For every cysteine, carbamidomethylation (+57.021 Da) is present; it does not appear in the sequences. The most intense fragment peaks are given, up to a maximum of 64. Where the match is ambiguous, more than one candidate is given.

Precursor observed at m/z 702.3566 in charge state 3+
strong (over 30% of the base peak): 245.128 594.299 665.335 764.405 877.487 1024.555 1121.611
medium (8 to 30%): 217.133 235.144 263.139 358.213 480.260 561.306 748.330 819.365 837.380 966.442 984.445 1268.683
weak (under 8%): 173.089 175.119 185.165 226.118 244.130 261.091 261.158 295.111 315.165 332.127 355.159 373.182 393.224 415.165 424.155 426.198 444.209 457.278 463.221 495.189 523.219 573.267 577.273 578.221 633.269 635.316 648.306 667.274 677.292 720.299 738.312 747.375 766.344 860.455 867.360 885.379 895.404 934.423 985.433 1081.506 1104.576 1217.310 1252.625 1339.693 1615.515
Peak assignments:
mz,ion
175.119,y1+ +R
393.224,y3+ +FA
480.260,y4+ +S
594.299,y5+ +N
665.335,y6+ +A
764.405,y7+ +V
877.487,y8+ +I
1024.555,y9+ +F
1121.611,y10+ +P
561.306,y10++
1268.683,y11+ +F
263.139,b2+ +VY
523.219,b4+ +ME
766.344,b7+ +ATA
837.380,b8+ +A
984.445,b9+ +F
1081.506,b10+ +P
577.273,y5-NH3+
648.306,y6-NH3+
747.375,y7-NH3+
860.455,y8-NH3+
1104.576,y10-NH3+
245.128,b2-H2O+
677.292,b6-H2O+
748.330,b7-H2O+
819.365,b8-H2O+
966.442,b9-H2O+
235.144,a2+
226.118,internal ATA-H2O
244.130,internal ATA
261.091,internal ME
261.158,internal FI
295.111,internal YM
315.165,internal ATAA
332.127,internal MEA
358.213,internal PFI
424.155,internal YME
457.278,internal PFIV
495.189,internal YMEA
Candidate: VYMEATAAFPFIVANSFAR
Confidence in the match: very strong
Alternative assignments: none in contention
PTMs: none; Error: +1.3 ppm; Intensity explained: 88%; Backbone bonds with an ion: 13 of 18; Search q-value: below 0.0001; From protein: Deoxyhypusine synthase (SMACR_04154, A0A8S8ZKH6); Species: Sordaria macrospora; Observed mass: 2104.048 Da; Order not shown by the fragments: V1-Y2, M3-E4, A5-A7, F17-A18

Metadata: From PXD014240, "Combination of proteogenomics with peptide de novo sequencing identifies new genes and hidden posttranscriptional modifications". Biological source: Sordaria macrospora. The sample: strain: R19027 (wild type); genotype: wild type; genome: PRJNA391581; material: mycelium; time: 7 days; medium: BMM liquid medium; method: trypsin digestion, pH 8. Proteins were subjected to digestion with trypsin.